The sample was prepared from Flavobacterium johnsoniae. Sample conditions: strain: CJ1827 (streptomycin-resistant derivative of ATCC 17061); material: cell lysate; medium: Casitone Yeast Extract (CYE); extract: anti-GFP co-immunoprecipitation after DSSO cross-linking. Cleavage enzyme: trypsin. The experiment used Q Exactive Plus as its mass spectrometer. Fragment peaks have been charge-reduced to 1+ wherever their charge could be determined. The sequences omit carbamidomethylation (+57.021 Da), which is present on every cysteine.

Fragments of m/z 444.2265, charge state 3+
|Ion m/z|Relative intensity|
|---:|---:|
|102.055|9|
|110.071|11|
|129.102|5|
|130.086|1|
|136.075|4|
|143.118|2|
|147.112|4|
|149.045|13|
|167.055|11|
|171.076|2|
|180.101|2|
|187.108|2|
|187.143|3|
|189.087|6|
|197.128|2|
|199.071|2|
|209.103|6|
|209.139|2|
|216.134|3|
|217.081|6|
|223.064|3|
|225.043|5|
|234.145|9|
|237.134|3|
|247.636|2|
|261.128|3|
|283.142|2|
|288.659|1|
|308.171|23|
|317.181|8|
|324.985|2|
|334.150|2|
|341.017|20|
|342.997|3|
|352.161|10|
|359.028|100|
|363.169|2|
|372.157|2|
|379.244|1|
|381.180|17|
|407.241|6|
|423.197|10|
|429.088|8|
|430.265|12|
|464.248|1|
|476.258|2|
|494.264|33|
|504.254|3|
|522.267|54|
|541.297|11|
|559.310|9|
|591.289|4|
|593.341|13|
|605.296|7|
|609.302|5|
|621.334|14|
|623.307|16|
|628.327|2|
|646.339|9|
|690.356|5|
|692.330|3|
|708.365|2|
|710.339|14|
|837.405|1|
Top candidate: VAHVDVSEIM[Oxidation]SK
Estimated confidence: 0.99
Alternative assignments: none
Theoretical neutral mass: 1329.6599 Da; Precursor error: -1.6 ppm; Share of listed intensity explained: 63%; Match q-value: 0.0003; Order taken from the database: V1-H3
Fragment matches: 522.267: b5, 494.264: y4, 308.171: b3, 381.180: y3, 623.307: y5, 621.334: b6, 710.339: y6, 593.341: a6, 430.265: y4-CH4SO, 110.071: imm(H), 352.161: int. HVD, 423.197: int. AHVD, 646.339: y6-CH4SO, 102.055: imm(E), 234.145: y2, 559.310: y5-CH4SO, 317.181: y3-CH4SO, 605.296: y5-H2O, 209.103: int. AH, 217.081: int. SE, 189.087: int. SE-CO, 407.241: b4, 129.102: y1-H2O, 690.356: b7-H2O, 147.112: y1, 237.134: int. HV, 692.330: y6-H2O, 216.134: y2-H2O, 504.254: b5-H2O, 261.128: int. IM[Oxidation], 476.258: y4-H2O, 199.071: int. SE-H2O, 187.108: int. VS, 708.365: b7, 209.139: int. HV-CO, 247.636: y4²⁺, 363.169: y3-H2O, 143.118: a2, 379.244: a4, 130.086: y1-NH3, 837.405: b8